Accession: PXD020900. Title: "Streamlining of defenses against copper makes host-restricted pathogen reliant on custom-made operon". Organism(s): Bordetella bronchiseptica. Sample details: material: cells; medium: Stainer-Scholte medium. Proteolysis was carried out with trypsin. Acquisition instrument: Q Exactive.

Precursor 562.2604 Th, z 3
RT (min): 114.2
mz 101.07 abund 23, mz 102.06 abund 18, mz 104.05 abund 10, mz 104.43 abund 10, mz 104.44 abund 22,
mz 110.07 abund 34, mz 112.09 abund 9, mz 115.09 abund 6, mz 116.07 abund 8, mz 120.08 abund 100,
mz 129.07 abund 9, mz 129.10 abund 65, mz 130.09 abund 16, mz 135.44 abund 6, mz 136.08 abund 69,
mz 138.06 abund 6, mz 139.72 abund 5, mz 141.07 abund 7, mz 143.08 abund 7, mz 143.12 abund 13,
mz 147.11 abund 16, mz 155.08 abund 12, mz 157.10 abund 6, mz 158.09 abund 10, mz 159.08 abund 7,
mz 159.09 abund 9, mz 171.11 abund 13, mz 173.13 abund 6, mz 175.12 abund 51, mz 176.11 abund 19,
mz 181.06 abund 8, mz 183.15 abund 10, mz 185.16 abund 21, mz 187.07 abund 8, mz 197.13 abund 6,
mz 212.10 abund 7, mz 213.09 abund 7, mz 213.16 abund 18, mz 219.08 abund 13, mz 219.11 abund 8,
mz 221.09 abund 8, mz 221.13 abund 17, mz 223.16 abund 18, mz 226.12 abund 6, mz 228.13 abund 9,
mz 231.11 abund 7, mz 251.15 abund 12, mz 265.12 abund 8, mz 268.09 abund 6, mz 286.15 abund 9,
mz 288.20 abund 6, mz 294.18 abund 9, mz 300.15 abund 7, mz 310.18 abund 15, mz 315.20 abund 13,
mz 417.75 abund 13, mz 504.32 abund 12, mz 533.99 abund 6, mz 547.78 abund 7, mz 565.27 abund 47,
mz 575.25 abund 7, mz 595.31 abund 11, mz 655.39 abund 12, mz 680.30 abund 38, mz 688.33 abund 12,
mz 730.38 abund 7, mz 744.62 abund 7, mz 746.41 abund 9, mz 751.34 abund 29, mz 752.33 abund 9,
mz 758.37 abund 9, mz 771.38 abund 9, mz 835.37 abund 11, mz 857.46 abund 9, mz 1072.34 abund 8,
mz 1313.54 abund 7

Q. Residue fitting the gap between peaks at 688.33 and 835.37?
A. Observed difference: 147.04. Matching residue: methionine (M) with oxidation. Residue mass: 147.04.

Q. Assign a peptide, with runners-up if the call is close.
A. LKDMEAM(+15.99)VADGGFER
Est. probability: 90%
Alternative assignments: LKDM(+15.99)EAMVADGGFER (prob. 10%)
The peaks do not settle the modification site.

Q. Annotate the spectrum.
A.
120.08 → Imm-F
175.12 → y1
565.27 → y5
680.30 → y6
751.34 → y7
102.06 → Imm-E
688.33 → b6
835.37 → b7
158.09 → y1-NH3
104.05 → Imm-M
112.09 → Imm-R-NH3
771.38 → b7-CH4SO
300.15 → b5-H2O 2+
226.12 → y3 2+

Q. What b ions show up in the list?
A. b6 and b7.